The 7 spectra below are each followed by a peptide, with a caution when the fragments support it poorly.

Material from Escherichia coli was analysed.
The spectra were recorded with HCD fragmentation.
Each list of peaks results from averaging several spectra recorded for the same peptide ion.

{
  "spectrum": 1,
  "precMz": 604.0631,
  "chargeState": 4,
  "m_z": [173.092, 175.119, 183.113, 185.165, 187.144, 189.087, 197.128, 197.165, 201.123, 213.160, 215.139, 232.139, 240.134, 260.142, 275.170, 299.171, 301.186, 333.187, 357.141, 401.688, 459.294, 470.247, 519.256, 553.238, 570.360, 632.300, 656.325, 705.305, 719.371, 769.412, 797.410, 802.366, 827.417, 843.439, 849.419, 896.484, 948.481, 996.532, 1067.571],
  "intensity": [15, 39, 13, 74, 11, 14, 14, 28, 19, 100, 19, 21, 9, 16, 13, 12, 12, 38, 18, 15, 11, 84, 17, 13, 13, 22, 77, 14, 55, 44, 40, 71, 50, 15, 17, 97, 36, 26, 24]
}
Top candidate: KITAGVHAENGHMAVQLWHTGR, strong
Formula: C105H165N35O29S
Share of listed intensity explained: 31%
Protein match: N-ethylmaleimide reductase (nemA, P77258)
Protein's organism: Escherichia coli
Peak labels: 175.119 -> y1, 232.139 -> y2, 299.171 -> AVQ internal, 333.187 -> y3, 470.247 -> y4, 570.360 -> b6, 656.325 -> y5, 769.412 -> y6, 996.532 -> y8, 1067.571 -> y9

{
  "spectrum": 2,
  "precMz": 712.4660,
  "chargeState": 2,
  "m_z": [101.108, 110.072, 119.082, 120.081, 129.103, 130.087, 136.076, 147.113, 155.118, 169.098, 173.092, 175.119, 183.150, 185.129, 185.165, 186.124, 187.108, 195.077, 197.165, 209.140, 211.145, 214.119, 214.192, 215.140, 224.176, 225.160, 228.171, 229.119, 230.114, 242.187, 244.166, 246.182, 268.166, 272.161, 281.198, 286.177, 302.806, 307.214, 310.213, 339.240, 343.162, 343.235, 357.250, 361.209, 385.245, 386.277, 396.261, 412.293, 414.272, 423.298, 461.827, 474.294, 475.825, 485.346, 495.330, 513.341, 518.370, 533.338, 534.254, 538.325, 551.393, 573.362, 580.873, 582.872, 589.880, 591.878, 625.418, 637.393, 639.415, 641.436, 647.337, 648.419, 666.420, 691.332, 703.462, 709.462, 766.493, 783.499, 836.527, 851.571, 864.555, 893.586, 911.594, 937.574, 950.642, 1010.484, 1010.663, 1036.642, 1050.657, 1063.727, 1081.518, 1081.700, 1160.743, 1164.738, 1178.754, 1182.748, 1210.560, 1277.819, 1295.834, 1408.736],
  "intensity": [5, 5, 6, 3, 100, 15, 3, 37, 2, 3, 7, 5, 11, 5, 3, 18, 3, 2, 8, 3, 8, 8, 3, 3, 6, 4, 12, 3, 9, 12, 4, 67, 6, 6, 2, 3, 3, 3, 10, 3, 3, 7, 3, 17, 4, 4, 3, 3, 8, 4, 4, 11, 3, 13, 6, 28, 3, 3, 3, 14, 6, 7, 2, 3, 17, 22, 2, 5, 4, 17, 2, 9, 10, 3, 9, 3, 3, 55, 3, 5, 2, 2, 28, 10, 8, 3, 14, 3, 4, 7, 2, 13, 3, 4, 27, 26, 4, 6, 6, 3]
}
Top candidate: KLTAVKPIVIDVK, very strong
Formula: C67H122N16O17
Share of listed intensity explained: 80%
Peak labels: 101.108 -> a1, 129.103 -> y1-H2O, 130.087 -> y1-NH3, 147.113 -> y1, 173.092 -> TA internal, 183.150 -> PI-CO internal, 211.145 -> PI internal, 214.192 -> a2, 215.140 -> LT internal, 224.176 -> b2-H2O, 225.160 -> b2-NH3, 228.171 -> y2-H2O, 229.119 -> ID internal, 242.187 -> b2, 246.182 -> y2, 268.166 -> LTA-H2O internal, 272.161 -> TAV internal, 286.177 -> LTA internal, 310.213 -> PIV internal, 339.240 -> KPI internal, 343.235 -> b3, 361.209 -> y3, 385.245 -> LTAV internal, 386.277 -> a4, 396.261 -> b4-H2O, 414.272 -> b4, 423.298 -> PIVI internal, 474.294 -> y4, 475.825 -> b9^2, 485.346 -> a5, 495.330 -> b5-H2O, 513.341 -> b5, 538.325 -> PIVID internal, 573.362 -> y5, 580.873 -> b11-H2O^2, 582.872 -> y11-H2O^2, 589.880 -> b11^2, 591.878 -> y11^2, 637.393 -> PIVIDV internal, 639.415 -> b12^2, 641.436 -> b6, 648.419 -> y12^2, 703.462 -> prec-H2O^2, 783.499 -> y7, 851.571 -> b8, 893.586 -> y8-H2O, 911.594 -> y8, 950.642 -> b9, 1010.663 -> y9, 1063.727 -> b10, 1081.700 -> y10, 1160.743 -> b11-H2O, 1164.738 -> y11-H2O, 1178.754 -> b11, 1182.748 -> y11, 1277.819 -> b12, 1295.834 -> y12

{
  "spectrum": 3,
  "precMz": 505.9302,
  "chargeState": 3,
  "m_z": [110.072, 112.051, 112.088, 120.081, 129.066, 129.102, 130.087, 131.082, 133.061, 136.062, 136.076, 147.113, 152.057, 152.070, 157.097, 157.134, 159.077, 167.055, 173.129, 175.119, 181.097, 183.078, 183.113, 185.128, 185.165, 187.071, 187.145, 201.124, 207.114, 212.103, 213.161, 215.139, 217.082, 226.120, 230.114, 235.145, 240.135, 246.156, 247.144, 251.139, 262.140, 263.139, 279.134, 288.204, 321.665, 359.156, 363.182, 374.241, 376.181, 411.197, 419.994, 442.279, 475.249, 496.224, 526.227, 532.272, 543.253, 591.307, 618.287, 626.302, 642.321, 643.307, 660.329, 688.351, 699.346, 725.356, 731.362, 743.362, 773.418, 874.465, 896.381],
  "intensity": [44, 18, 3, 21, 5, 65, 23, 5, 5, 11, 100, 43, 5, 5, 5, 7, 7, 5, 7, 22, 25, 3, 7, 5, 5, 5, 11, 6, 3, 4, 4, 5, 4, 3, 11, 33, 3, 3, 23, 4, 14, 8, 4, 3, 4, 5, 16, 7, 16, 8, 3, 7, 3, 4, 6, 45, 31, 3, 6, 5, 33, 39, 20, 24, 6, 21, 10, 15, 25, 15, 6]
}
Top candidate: KQGNN[Deamidated]VTLQGVNDK, weak / KQGN[Deamidated]NVTLQGVNDK, weak
These differ only in where the modification sits.
Protein match: Intermembrane phospholipid transport system binding protein MlaB (mlaB, P64602)
Protein's organism: Escherichia coli
Peak labels (best match): 120.081 -> b2-H2O^2, 129.102 -> y1-H2O, 130.087 -> y1-NH3, 147.113 -> y1, 157.097 -> GV internal, 173.129 -> VT-CO internal, 183.113 -> VT-H2O internal, 187.145 -> TL-CO internal, 201.124 -> VT internal, 215.139 -> TL internal, 240.135 -> b2-NH3, 262.140 -> y2, 321.665 -> b6^2, 359.156 -> y3-NH3, 363.182 -> b7-H2O^2, 376.181 -> y3, 411.197 -> b4-NH3, 475.249 -> y4, 526.227 -> b5-NH3, 532.272 -> y5, 543.253 -> b5, 642.321 -> b6, 643.307 -> y6-NH3, 660.329 -> y6, 725.356 -> b7-H2O, 743.362 -> b7, 773.418 -> y7, 874.465 -> y8

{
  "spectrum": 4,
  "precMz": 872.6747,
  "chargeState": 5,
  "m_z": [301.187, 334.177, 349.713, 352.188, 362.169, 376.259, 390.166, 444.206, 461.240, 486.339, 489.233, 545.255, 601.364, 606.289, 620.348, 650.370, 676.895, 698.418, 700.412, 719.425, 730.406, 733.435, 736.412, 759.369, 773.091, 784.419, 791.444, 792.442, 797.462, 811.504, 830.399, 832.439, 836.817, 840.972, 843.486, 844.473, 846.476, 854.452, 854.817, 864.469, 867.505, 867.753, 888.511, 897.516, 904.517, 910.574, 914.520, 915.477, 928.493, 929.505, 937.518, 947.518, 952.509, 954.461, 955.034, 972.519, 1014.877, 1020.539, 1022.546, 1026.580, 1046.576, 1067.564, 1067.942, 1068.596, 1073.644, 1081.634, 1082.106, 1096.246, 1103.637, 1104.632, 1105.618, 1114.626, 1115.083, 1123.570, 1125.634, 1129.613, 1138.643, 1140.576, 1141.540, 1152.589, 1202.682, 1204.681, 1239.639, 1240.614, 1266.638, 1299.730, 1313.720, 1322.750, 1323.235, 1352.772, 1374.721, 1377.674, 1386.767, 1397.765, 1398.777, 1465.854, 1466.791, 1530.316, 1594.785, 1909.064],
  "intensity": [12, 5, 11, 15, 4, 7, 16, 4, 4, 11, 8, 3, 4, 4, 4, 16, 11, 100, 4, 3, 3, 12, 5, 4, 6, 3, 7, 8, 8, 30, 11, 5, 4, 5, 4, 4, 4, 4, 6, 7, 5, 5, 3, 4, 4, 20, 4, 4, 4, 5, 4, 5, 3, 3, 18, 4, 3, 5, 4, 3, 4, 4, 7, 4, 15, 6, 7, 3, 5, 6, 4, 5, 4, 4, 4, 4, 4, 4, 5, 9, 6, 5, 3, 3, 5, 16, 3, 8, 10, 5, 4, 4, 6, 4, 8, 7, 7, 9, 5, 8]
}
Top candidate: LKEDVLKEAVNLIQSLDPR[Deamidated]PGQSIQTGEPEYVIPDVLVR, weak / LKEDVLKEAVNLIQSLDPRPGQ[Deamidated]SIQTGEPEYVIPDVLVR, very weak / LKEDVLKEAVNLIQSLDPRPGQSIQ[Deamidated]TGEPEYVIPDVLVR, very weak
These differ only in where the modification sits.
Protein match: RNA polymerase sigma-54 factor (rpoN, P24255)
Protein's organism: Escherichia coli
Peak labels (best match): 301.187 -> y5^2, 349.713 -> b6^2, 390.166 -> PEY internal, 444.206 -> QSLD internal, 486.339 -> y4, 489.233 -> PEYV internal, 601.364 -> y5, 620.348 -> b11^2, 650.370 -> y11^2, 676.895 -> b12^2, 698.418 -> b6, 733.435 -> b13^2, 773.091 -> b21^3, 797.462 -> b14^2, 811.504 -> y7, 840.972 -> b15^2, 888.511 -> b16-H2O^2, 897.516 -> b16^2, 910.574 -> y8, 937.518 -> b8-H2O, 955.034 -> b17^2, 1026.580 -> b9, 1073.644 -> y9, 1082.106 -> b19^2, 1096.246 -> b30^3, 1125.634 -> b10, 1202.682 -> y10, 1299.730 -> y11, 1323.235 -> b24^2, 1352.772 -> b12, 1374.721 -> y25-H2O^2, 1465.854 -> b13, 1909.064 -> b17

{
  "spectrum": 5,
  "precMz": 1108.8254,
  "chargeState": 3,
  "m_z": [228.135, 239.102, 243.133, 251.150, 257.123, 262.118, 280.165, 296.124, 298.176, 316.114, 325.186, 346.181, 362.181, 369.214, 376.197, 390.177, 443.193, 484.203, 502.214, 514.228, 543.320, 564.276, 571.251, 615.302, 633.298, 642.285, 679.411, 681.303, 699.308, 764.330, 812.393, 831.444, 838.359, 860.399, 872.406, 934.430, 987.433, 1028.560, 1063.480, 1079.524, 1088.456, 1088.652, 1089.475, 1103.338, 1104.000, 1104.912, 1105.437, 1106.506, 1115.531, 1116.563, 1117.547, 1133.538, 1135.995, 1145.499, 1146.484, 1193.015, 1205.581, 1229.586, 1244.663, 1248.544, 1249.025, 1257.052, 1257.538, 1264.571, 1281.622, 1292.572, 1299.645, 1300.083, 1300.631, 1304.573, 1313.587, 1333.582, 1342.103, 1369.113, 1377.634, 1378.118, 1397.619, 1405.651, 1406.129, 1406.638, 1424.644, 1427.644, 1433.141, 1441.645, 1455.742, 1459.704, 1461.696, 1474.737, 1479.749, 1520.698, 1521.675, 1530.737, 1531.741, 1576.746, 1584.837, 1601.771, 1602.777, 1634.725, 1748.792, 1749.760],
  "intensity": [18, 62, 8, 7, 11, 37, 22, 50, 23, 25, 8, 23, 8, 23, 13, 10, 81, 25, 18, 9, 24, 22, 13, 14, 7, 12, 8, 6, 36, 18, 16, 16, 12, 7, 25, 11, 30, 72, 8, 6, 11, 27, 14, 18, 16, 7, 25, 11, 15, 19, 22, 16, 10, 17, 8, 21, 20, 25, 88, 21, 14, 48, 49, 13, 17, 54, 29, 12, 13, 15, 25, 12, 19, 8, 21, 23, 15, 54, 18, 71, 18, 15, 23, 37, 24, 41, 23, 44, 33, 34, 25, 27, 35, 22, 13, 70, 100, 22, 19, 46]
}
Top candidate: LGWSQYHDTGFIN[Deamidated]NN[Deamidated]GPTHENQLGAGAFGGY, weak / LGWSQYHDTGFINN[Deamidated]N[Deamidated]GPTHENQLGAGAFGGY, weak / LGWSQYHDTGFINNN[Deamidated]GPTHEN[Deamidated]QLGAGAFGGY, very weak
These differ only in where the modification sits.
Protein match: Outer membrane protein A (ompA, P0A910)
Protein's organism: Escherichia coli
Peak labels (best match): 239.102 -> y2, 257.123 -> GAGA internal, 262.118 -> FGG internal, 296.124 -> y3, 443.193 -> y4, 514.228 -> y5, 571.251 -> y6, 642.285 -> y7, 699.308 -> y8, 812.393 -> y9, 872.406 -> b7, 987.433 -> b8, 1135.995 -> b20^2, 1145.499 -> b10, 1146.484 -> b10 iso1, 1193.015 -> b21^2, 1248.544 -> b22-NH3^2, 1249.025 -> b22-NH3^2 iso1, 1257.052 -> b22^2, 1257.538 -> b22^2 iso1, 1264.571 -> a11, 1292.572 -> b11, 1304.573 -> b23-H2O^2, 1313.587 -> b23^2, 1333.582 -> b24-NH3^2, 1342.103 -> b24^2, 1369.113 -> b25-NH3^2, 1377.634 -> b25^2, 1378.118 -> b25^2 iso1, 1397.619 -> b26-NH3^2, 1405.651 -> b12, 1406.129 -> b26^2, 1406.638 -> b12 iso1, 1433.141 -> b27-NH3^2, 1441.645 -> b27^2, 1520.698 -> b13, 1634.725 -> b14, 1749.760 -> b15

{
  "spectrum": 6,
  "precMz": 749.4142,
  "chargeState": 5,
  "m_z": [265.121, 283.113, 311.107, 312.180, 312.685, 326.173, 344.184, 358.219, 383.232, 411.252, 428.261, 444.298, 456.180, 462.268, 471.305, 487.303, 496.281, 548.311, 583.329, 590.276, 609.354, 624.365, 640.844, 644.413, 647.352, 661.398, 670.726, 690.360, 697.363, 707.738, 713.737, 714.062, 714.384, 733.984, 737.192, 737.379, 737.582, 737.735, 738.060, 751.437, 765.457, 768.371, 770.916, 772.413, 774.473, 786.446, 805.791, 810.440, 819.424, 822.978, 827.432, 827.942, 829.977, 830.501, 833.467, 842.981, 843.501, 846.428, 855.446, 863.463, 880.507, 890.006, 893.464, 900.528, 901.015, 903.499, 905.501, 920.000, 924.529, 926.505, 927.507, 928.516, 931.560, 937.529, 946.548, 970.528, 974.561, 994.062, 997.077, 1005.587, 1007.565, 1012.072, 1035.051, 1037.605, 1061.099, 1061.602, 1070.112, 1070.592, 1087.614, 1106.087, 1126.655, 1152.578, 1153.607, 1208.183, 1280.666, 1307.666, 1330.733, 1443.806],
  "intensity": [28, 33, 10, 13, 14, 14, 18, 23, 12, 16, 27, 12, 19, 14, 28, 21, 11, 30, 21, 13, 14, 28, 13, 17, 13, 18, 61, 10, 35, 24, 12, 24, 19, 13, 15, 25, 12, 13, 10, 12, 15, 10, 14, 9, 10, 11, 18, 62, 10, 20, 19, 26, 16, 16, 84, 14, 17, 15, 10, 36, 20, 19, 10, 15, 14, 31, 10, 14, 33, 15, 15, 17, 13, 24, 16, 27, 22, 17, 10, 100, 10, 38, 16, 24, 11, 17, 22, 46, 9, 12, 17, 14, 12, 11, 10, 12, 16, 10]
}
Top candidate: KPTTPGDILLYEYLEPLDLKINELAELLHVHR, very strong
Formula: C173H276N42O50
Share of listed intensity explained: 37%
Protein match: Uncharacterized HTH-type transcriptional regulator YbaQ (ybaQ, P0A9T6)
Protein's organism: Escherichia coli
Peak labels: 312.180 -> y2, 326.173 -> PLD internal, 411.252 -> y3, 428.261 -> b4, 456.180 -> YEY internal, 462.268 -> b9^2, 496.281 -> PGDIL internal, 548.311 -> y4, 661.398 -> y5, 670.726 -> y17^3, 697.363 -> b7, 713.737 -> y18^3, 714.062 -> y18^3 iso1, 714.384 -> y18^3 iso2, 737.379 -> b13-H2O^2, 751.437 -> y19^3, 774.473 -> y6, 786.446 -> y13^2, 805.791 -> y20^3, 810.440 -> b8, 900.528 -> y15^2, 901.015 -> y15^2 iso1, 905.501 -> b9-H2O, 974.561 -> y8, 997.077 -> y17-NH3^2, 1005.587 -> y17^2, 1061.099 -> y18-H2O^2, 1061.602 -> y18-NH3^2, 1070.112 -> y18^2, 1126.655 -> y19^2, 1208.183 -> y20^2, 1330.733 -> y11, 1443.806 -> y12

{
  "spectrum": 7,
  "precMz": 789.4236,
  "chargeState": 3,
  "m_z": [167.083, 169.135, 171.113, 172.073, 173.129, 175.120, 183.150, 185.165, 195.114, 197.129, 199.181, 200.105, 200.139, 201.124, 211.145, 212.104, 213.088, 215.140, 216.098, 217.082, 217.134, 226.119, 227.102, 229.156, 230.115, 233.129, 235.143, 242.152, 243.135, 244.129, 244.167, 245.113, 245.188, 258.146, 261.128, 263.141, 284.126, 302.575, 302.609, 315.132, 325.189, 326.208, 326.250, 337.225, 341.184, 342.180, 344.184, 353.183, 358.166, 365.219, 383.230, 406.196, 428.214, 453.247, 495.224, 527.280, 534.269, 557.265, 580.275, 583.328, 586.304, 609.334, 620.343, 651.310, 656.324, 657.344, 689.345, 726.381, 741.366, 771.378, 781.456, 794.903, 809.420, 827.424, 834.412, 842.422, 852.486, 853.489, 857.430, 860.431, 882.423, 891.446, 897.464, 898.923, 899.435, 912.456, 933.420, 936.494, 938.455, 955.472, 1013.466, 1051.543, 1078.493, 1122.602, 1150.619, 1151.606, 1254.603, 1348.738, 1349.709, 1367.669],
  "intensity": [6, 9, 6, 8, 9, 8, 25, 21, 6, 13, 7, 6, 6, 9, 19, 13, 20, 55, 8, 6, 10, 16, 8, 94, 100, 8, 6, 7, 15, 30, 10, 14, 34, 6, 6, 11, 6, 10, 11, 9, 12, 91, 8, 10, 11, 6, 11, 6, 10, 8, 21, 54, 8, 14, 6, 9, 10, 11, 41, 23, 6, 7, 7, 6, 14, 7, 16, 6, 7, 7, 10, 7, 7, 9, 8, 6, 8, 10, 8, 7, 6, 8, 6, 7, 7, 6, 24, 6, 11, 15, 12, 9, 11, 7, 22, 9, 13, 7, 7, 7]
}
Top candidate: LEDAQVQLENNRLEQELVLL, strong
Formula: C102H172N28O36
Share of listed intensity explained: 14%
Protein match: Endoribonuclease YicC (yicC, P23839)
Protein's organism: Escherichia coli
Peak labels: 215.140 -> a2, 243.135 -> b2, 245.188 -> y2, 326.250 -> y3-H2O, 358.166 -> b3, 557.265 -> b5, 656.324 -> b6, 726.381 -> y12-H2O^2, 882.423 -> b15-NH3^2, 897.464 -> b8, 955.472 -> b16^2, 1254.603 -> b11